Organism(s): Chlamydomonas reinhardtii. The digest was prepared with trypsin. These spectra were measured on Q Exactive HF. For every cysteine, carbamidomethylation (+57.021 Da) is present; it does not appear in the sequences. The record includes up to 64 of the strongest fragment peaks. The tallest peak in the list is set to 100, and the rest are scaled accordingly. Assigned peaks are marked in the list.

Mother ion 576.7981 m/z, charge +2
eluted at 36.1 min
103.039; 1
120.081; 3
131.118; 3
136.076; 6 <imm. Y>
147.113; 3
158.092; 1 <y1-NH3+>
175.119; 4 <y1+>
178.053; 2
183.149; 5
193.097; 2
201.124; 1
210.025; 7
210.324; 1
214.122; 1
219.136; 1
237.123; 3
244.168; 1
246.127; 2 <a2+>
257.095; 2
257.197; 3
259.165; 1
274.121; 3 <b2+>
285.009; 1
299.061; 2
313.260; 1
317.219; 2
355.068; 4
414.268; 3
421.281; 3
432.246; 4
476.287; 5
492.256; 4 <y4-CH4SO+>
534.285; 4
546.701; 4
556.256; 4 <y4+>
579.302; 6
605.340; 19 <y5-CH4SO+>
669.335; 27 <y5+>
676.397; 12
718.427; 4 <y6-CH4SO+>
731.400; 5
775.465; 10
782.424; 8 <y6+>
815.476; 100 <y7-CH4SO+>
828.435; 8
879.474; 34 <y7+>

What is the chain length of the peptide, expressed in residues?
The peptide is 9 residues long.

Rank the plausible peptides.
{"LCPILAM[Oxidation]YR": "very strong, 99%"}